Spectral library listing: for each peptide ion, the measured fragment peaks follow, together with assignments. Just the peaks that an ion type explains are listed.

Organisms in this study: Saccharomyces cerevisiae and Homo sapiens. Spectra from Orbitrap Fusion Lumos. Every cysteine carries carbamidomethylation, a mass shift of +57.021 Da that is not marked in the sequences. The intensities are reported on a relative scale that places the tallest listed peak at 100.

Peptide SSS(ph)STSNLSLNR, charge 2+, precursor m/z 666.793
147.08 (10) [a2]
157.06 (6) [b2-H2O]
175.07 (20) [b2]
175.12 (14) [y1]
244.09 (8) [b3-H3PO4]
289.16 (21) [y2]
324.06 (4) [b3-H2O]
331.12 (9) [b4-H3PO4]
342.07 (8) [b3]
402.25 (28) [y3]
443.74 (5) [y8-H2O^2]
489.28 (100) [y4]
512.14 (6) [b5-H2O]
530.77 (23) [y10-H3PO4^2]
574.29 (5) [y11-H3PO4^2]
602.36 (39) [y5]
716.40 (41) [y6]
786.41 (12) [y7-NH3]
803.44 (100) [y7]
887.46 (4) [y8-NH3]
904.48 (49) [y8]
973.50 (4) [y9-H2O]
991.52 (41) [y9]
1060.54 (16) [y10-H3PO4]
1158.52 (7) [y10]
Conf.: 99%

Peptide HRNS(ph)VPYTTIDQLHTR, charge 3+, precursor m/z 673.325
175.12 (9) [y1]
215.14 (11) [int(TI)]
233.13 (16) [int(PY-CO)]
261.12 (12) [int(PY)]
288.65 (34) [b5-H3PO4^2]
386.17 (18) [b6^2]
413.23 (23) [y3]
418.71 (11) [b7-H3PO4^2]
467.70 (12) [b7^2]
477.23 (18) [b4-H3PO4]
509.22 (19) [b8-H2O^2]
526.31 (20) [y4]
560.24 (12) [b9-NH3^2]
576.30 (100) [b5-H3PO4]
654.37 (35) [y5]
667.33 (15) [parent-H2O^3]
752.37 (13) [y6-NH3]
769.39 (93) [y6]
882.48 (41) [y7]
934.39 (12) [b7]
983.53 (53) [y8]
1084.58 (48) [y9]
1247.64 (13) [y10]
Conf.: 99%